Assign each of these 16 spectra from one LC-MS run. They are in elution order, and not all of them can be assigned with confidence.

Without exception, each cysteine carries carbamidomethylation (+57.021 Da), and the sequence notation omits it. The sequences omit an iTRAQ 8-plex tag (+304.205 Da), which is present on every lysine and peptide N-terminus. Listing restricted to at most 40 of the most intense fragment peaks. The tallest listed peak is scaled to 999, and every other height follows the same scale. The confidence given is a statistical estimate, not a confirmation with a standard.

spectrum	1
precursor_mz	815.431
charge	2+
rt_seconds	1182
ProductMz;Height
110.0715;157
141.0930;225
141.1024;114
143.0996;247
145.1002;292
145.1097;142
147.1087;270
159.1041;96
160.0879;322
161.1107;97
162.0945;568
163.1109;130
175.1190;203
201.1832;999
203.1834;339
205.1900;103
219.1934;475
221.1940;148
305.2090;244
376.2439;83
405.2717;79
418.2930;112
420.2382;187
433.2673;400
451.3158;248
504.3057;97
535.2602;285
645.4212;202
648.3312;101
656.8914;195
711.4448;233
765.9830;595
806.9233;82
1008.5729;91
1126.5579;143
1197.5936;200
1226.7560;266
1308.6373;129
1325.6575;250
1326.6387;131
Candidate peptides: {"QAGLGNHLSGSER": "90%"}
Explained intensity: 16%
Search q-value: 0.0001
Protein match: Transforming growth factor-beta-induced protein ig-h3 (TGFBI, Q15582)
Fragment assignments: H immonium at 110.0715 | y(1)+ at 175.1190 | a(1)+ at 405.2717 | b(1)+ at 433.2673 | b(2)+ at 504.3057 | y(6)+ at 648.3312 | p-NH3++ at 806.9233 | y(11)+ at 1126.5579 | y(12)+ at 1197.5936

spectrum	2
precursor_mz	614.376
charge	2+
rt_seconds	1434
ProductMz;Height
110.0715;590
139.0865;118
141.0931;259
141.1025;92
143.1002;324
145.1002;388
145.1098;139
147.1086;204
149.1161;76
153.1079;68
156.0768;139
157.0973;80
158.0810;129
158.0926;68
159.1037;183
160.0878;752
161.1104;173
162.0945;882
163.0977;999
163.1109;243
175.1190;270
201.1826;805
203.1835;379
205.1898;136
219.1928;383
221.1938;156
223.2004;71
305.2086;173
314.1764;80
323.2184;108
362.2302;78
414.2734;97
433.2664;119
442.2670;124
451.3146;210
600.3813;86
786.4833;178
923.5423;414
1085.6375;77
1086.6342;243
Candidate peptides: {"HSVGVVIGR": "90%"}
Explained intensity: 15%
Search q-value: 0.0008
Protein match: Far upstream element-binding protein 2 (KHSRP, Q92945)
Fragment assignments: H immonium at 110.0715 | y(1)-NH3+ at 158.0926 | y(1)+ at 175.1190 | a(1)+ at 414.2734 | b(6)-H2O++ at 433.2664 | b(1)+ at 442.2670 | y(6)+ at 600.3813 | y(8)+ at 786.4833

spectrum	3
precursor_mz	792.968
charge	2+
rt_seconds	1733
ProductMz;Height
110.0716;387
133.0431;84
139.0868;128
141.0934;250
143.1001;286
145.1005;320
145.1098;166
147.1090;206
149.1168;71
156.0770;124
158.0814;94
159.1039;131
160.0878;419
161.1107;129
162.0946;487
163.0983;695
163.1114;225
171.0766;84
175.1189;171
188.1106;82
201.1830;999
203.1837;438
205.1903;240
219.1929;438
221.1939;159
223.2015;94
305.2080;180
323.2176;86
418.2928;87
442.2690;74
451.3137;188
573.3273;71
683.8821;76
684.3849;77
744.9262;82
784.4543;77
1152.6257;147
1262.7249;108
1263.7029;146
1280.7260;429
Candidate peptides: {"REILGTCK": "60%", "another sequence or form": "40%"}
Fragment assignments: C(cam) immonium at 133.0431 | y(1)+ at 451.3137 | b(2)-NH3+ at 573.3273 | p-NH3++ at 784.4543

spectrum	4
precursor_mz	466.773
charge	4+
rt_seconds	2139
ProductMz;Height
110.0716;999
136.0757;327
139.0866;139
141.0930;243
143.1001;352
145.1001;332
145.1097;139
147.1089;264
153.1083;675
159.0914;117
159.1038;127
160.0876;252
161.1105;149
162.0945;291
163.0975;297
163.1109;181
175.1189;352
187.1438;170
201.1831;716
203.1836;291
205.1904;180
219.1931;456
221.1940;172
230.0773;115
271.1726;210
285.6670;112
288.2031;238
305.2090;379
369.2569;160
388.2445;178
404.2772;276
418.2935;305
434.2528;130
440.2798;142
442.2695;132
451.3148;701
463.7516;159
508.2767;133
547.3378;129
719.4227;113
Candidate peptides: {"HQVEQLSSSLK": "90%"}
Explained intensity: 19%
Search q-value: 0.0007
Protein match: Nuclear mitotic apparatus protein 1 (NUMA1, Q14980)
Fragment assignments: H immonium at 110.0716 | b(2)++ at 285.6670 | b(1)+ at 442.2695 | y(1)+ at 451.3148 | b(5)++ at 463.7516

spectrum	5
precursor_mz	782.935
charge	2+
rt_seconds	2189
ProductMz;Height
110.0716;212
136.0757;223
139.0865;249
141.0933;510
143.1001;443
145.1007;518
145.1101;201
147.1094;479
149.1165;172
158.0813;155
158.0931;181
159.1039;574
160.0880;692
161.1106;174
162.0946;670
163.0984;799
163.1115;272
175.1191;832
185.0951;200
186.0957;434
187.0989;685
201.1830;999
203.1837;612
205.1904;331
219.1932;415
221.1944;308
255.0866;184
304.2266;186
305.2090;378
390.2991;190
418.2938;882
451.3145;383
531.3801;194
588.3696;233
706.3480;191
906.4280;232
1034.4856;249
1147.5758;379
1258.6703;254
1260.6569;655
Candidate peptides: {"LLQAETASNSAR": "90%"}
Explained intensity: 21%
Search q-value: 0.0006
Protein match: Nuclear mitotic apparatus protein 1 (NUMA1, Q14980)
Fragment assignments: y(1)-NH3+ at 158.0931 | y(1)+ at 175.1191 | a(1)+ at 390.2991 | b(1)+ at 418.2938 | b(2)+ at 531.3801 | y(7)+ at 706.3480 | y(9)+ at 906.4280 | y(10)+ at 1034.4856 | y(11)+ at 1147.5758

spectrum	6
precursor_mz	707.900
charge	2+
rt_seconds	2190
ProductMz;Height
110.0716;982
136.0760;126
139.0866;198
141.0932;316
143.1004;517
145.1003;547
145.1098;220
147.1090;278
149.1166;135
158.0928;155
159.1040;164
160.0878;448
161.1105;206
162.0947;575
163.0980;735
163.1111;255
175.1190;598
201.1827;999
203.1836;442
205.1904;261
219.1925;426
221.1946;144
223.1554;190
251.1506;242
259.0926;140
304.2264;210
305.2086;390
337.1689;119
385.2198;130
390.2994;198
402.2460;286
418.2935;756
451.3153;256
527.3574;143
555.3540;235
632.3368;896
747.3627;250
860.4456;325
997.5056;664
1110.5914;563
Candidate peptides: {"LHIDTENLR": "99%"}
Explained intensity: 41%
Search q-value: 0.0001
Protein match: Sarcolemmal membrane-associated protein (SLMAP, Q14BN4)
Fragment assignments: H immonium at 110.0716 | y(1)-NH3+ at 158.0928 | y(1)+ at 175.1190 | int HI-CO at 223.1554 | int HI at 251.1506 | y(3)-NH3+ at 385.2198 | a(1)+ at 390.2994 | y(3)+ at 402.2460 | b(1)+ at 418.2935 | a(2)+ at 527.3574 | b(2)+ at 555.3540 | y(5)+ at 632.3368 | y(6)+ at 747.3627 | y(7)+ at 860.4456 | y(8)+ at 997.5056

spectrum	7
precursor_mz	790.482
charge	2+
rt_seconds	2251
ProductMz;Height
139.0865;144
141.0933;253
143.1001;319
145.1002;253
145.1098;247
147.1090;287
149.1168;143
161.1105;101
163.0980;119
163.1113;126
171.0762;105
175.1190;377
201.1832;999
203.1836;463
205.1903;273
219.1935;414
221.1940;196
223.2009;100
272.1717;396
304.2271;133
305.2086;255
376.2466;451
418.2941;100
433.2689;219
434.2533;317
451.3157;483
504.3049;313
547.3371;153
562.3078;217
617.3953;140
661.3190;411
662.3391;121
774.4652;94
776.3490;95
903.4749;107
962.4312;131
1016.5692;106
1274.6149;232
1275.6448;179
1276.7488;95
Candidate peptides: {"ELINQARK": "50%", "QEVQNLIK": "20%", "EILNINQK": "10%", "another sequence or form": "20%"}
Different peptides fit this precursor.
Fragment assignments (best match): b(1)+ at 434.2533 | y(1)+ at 451.3157 | b(2)+ at 547.3371 | b(4)+ at 774.4652

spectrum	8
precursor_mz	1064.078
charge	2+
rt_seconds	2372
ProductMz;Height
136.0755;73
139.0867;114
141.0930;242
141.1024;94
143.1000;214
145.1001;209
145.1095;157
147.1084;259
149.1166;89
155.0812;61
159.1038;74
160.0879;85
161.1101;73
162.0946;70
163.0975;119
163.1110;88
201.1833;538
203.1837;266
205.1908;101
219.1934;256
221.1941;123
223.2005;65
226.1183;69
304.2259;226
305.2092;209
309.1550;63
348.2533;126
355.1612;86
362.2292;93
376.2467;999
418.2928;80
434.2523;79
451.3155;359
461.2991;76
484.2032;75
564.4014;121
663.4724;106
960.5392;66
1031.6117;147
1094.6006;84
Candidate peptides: {"APGAEEYAQQDVLK": "90%"}
Explained intensity: 31%
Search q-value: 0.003
Protein match: 2',3'-cyclic-nucleotide 3'-phosphodiesterase (CNP, P09543)
Fragment assignments: Y immonium at 136.0755 | int PGA at 226.1183 | a(1)+ at 348.2533 | int PGAE at 355.1612 | b(1)+ at 376.2467 | y(1)+ at 451.3155 | int PGAEE at 484.2032 | y(2)+ at 564.4014 | y(3)+ at 663.4724

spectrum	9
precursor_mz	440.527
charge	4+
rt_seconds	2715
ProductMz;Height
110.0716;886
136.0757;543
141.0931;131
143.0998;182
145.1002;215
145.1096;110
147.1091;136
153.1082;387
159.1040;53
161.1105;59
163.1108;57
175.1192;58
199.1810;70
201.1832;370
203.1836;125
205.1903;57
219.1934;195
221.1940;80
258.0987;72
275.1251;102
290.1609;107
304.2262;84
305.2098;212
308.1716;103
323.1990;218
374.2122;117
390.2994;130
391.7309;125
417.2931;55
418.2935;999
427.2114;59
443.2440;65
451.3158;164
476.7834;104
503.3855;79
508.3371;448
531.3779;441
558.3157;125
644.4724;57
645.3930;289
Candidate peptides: {"LLLYGLHHGK": "99%"}
Explained intensity: 63%
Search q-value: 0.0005
Protein match: Tenascin-X (TNXB, P22105)
Fragment assignments: H immonium at 110.0716 | Y immonium at 136.0757 | int HH at 275.1251 | tag ion at 305.2098 | int GLH at 308.1716 | y(3)++ at 323.1990 | a(1)+ at 390.2994 | y(4)++ at 391.7309 | b(1)+ at 418.2935 | y(1)+ at 451.3158 | y(6)++ at 476.7834 | a(2)+ at 503.3855 | y(2)+ at 508.3371 | b(2)+ at 531.3779 | y(7)++ at 558.3157 | y(3)+ at 645.3930

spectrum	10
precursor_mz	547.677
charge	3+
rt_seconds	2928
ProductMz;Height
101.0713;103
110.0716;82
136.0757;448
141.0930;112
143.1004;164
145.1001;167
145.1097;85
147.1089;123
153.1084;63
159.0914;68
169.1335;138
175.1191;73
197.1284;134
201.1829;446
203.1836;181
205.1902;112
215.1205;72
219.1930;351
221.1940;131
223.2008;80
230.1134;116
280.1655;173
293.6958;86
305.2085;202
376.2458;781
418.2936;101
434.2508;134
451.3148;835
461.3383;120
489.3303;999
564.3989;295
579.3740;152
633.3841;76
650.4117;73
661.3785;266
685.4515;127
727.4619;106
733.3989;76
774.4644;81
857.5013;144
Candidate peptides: {"AIPVTQYLK": "99%"}
Explained intensity: 55%
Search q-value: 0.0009
Protein match: Afamin (AFM, P43652)
Fragment assignments: Q immonium at 101.0713 | Y immonium at 136.0757 | int PV-CO at 169.1335 | int PV at 197.1284 | int TQ at 230.1134 | tag ion at 305.2085 | b(1)+ at 376.2458 | y(1)+ at 451.3148 | a(2)+ at 461.3383 | b(2)+ at 489.3303 | y(2)+ at 564.3989 | y(8)++ at 633.3841 | b(4)+ at 685.4515 | y(3)+ at 727.4619

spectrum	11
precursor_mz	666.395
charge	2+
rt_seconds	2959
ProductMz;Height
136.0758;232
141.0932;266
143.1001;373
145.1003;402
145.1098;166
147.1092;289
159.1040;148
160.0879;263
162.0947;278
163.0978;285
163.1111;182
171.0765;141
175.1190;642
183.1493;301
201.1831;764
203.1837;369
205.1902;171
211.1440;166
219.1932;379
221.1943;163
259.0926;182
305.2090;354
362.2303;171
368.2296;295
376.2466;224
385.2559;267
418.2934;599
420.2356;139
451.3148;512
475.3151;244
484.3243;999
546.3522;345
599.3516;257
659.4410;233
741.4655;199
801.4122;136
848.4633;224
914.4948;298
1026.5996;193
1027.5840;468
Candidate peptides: {"ILSDDVPIR": "99%"}
Explained intensity: 30%
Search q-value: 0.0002
Protein match: UV excision repair protein RAD23 homolog A (RAD23A, P54725)
Fragment assignments: y(1)+ at 175.1190 | y(3)-NH3+ at 368.2296 | y(3)+ at 385.2559 | b(1)+ at 418.2934 | y(4)+ at 484.3243 | y(5)+ at 599.3516 | y(7)+ at 801.4122 | b(5)+ at 848.4633 | y(8)+ at 914.4948

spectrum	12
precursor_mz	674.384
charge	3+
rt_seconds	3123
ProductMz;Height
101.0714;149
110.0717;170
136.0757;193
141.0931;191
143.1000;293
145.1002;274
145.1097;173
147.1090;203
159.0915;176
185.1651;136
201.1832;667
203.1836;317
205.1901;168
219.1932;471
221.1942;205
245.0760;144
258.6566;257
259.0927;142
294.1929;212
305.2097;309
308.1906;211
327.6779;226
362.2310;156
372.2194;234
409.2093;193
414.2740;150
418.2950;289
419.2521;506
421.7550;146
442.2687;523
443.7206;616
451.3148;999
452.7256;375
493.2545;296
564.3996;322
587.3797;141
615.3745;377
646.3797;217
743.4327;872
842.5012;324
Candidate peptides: {"GGPVQVLEDEELK": "99%"}
Explained intensity: 35%
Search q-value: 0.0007
Protein match: Methanethiol oxidase (SELENBP1, Q13228)
Fragment assignments: Q immonium at 101.0714 | tag ion at 305.2097 | b(1)+ at 362.2310 | b(2)+ at 419.2521 | y(1)+ at 451.3148 | y(2)+ at 564.3996 | a(4)+ at 587.3797 | b(4)+ at 615.3745 | b(5)+ at 743.4327 | b(6)+ at 842.5012

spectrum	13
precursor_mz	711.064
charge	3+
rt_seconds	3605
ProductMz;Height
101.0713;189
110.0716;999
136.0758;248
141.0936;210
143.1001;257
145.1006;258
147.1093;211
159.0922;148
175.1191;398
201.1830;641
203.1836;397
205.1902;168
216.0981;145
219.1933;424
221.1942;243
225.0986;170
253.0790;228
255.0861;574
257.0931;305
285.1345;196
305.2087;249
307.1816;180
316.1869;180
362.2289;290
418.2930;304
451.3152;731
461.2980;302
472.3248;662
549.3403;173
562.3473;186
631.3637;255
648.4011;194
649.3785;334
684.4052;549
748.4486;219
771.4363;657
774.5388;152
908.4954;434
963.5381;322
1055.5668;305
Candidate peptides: {"GVTSVSQIFHSPDLAIR": "99%"}
Explained intensity: 51%
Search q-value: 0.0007
Protein match: Plasma protease C1 inhibitor (SERPING1, P05155)
Fragment assignments: Q immonium at 101.0713 | H immonium at 110.0716 | y(1)+ at 175.1191 | int SQ at 216.0981 | int HS at 225.0986 | int FH at 285.1345 | b(1)+ at 362.2289 | b(2)+ at 461.2980 | y(4)+ at 472.3248 | b(3)+ at 562.3473 | b(4)-H2O+ at 631.3637 | b(4)+ at 649.3785 | y(6)+ at 684.4052 | b(5)+ at 748.4486 | y(7)+ at 771.4363 | y(8)+ at 908.4954 | b(7)+ at 963.5381 | y(9)+ at 1055.5668

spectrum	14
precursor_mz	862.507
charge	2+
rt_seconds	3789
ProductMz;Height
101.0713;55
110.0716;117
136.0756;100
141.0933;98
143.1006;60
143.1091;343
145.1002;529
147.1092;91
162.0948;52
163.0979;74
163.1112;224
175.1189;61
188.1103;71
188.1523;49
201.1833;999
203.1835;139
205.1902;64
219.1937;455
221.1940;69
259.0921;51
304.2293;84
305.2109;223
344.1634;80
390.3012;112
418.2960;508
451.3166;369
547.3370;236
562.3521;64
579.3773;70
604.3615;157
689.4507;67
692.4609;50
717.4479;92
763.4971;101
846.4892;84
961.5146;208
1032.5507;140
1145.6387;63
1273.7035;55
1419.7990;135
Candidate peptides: {"LEGLEDALQK": "99%"}
Explained intensity: 40%
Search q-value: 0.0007
Fragment assignments: Q immonium at 101.0713 | tag ion at 305.2109 | a(1)+ at 390.3012 | b(1)+ at 418.2960 | y(1)+ at 451.3166 | b(2)+ at 547.3370 | y(2)-NH3+ at 562.3521 | y(2)+ at 579.3773 | b(3)+ at 604.3615 | a(4)+ at 689.4507 | y(3)+ at 692.4609 | b(4)+ at 717.4479 | y(4)+ at 763.4971 | b(5)+ at 846.4892 | b(6)+ at 961.5146 | b(7)+ at 1032.5507 | b(8)+ at 1145.6387 | b(9)+ at 1273.7035

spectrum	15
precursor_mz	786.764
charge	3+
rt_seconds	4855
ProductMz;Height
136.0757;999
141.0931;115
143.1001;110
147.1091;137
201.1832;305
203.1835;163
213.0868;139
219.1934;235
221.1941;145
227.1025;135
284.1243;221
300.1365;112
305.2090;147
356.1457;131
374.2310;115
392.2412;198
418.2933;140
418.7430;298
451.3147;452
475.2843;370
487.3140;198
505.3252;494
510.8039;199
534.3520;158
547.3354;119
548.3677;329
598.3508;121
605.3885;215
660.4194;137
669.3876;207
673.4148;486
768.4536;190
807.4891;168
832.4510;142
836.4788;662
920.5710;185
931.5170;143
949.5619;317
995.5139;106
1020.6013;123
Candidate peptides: {"SIPAYLAETLYYAM(ox)K": "99%"}
Explained intensity: 57%
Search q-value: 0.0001
Protein match: Annexin A5 (ANXA5, P08758)
Fragment assignments: Y immonium at 136.0757 | tag ion at 305.2090 | b(1)+ at 392.2412 | y(1)+ at 451.3147 | b(2)-H2O+ at 487.3140 | b(2)+ at 505.3252 | y(2)-CH4SO+ at 534.3520 | y(2)+ at 598.3508 | y(3)-CH4SO+ at 605.3885 | y(3)+ at 669.3876 | b(4)+ at 673.4148 | y(4)-CH4SO+ at 768.4536 | y(4)+ at 832.4510 | b(5)+ at 836.4788 | y(5)-CH4SO+ at 931.5170 | b(6)+ at 949.5619 | y(5)+ at 995.5139 | b(7)+ at 1020.6013

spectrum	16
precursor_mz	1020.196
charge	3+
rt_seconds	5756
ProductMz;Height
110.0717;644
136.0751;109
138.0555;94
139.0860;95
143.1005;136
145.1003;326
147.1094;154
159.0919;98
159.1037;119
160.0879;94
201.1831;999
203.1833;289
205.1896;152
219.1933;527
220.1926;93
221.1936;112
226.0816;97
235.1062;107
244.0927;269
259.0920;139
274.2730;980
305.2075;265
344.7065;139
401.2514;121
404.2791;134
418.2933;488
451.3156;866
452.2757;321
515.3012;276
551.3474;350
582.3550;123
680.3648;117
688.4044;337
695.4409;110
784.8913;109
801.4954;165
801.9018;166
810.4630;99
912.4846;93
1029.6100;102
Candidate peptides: {"FVHLLDQSDQDFQEELDLMK": "99%"}
Explained intensity: 39%
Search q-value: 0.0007
Protein match: Ras GTPase-activating-like protein IQGAP1 (IQGAP1, P46940)
Fragment assignments: H immonium at 110.0717 | b(3)++ at 344.7065 | b(4)++ at 401.2514 | y(1)+ at 451.3156 | b(1)+ at 452.2757 | b(6)++ at 515.3012 | b(2)+ at 551.3474 | y(2)+ at 582.3550 | b(9)++ at 680.3648 | b(3)+ at 688.4044 | y(3)+ at 695.4409 | b(4)+ at 801.4954 | b(11)++ at 801.9018 | y(4)+ at 810.4630 | b(6)+ at 1029.6100

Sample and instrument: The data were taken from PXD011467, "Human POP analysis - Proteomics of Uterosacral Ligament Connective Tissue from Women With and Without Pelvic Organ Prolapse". Organism(s): Homo sapiens. Tissue ground in liquid nitrogen, extracted in SDS/DTT/Tris buffer at 95 °C with sonication, tryptic digestion, iTRAQ labelling, LC-MS/MS on a Q Exactive. Sample conditions: material: uterosacral ligament connective tissue. The peptides come from proteins digested with trypsin. Note that the instrument was Q Exactive.